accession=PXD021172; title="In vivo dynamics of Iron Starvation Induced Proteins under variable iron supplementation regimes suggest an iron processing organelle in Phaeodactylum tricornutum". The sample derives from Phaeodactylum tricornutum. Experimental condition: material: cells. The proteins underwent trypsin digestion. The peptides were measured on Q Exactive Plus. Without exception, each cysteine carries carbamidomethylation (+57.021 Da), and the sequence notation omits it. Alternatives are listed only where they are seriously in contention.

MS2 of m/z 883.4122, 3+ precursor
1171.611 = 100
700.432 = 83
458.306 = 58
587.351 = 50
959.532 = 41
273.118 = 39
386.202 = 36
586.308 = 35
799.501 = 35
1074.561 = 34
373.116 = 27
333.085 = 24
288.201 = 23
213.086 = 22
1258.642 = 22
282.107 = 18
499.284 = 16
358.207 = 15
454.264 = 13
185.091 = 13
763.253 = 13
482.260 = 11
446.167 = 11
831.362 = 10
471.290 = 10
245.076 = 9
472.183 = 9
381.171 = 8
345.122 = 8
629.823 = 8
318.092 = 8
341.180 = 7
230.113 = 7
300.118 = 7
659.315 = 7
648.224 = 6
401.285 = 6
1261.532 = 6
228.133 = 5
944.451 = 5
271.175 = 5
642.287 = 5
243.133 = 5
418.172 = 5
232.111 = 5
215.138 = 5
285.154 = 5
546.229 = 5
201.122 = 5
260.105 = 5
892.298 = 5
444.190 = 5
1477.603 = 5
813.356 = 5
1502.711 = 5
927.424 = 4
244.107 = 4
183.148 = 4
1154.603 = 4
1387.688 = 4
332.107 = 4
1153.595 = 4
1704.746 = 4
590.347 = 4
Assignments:
288.20  y2 +LR
401.29  y3 +I
458.31  y4 +G
587.35  y5 +E
700.43  y6 +L
799.50  y7 +V
959.53  y8 +C
1074.56  y9 +D
1171.61  y10 +P
586.31  y10 2+
1258.64  y11 +S
629.82  y11 2+
1387.69  y12 +E
1502.71  y13 +D
273.12  b3 +TGN
386.20  b4 +L
499.28  b5 +I
659.32  b6 +C
831.36  b8 +GD
944.45  b9 +L
1261.53  b12 +SDD
1477.60  b14 +ES
271.18  y2-NH3
1153.60  y10-H2O
482.26  b5-NH3
642.29  b6-NH3
813.36  b8-H2O
927.42  b9-NH3
358.21  a4
471.29  a5
185.09  SP internal
201.12  LS internal
213.09  PD internal
215.14  LE-CO internal
228.13  NL internal
232.11  CV-CO internal
243.13  LE internal
245.08  DE internal
260.11  CV internal
282.11  SPD-H2O internal
285.15  GNL internal
300.12  SPD internal
318.09  SDD internal
332.11  DES internal
333.09  CGD internal
373.12  PDC internal
446.17  ICGD internal
472.18  PDCV internal
1154.60  y10-H2O iso1
Possible peptides:
1. TGNLICGDLSDDESPDCVLEGILR (99%)
PTMs: only the fixed ones
Elemental formula: C108H178N30O43S2
Monoisotopic mass: 2647.2105 Da
Cleavages seen: 18 of 23
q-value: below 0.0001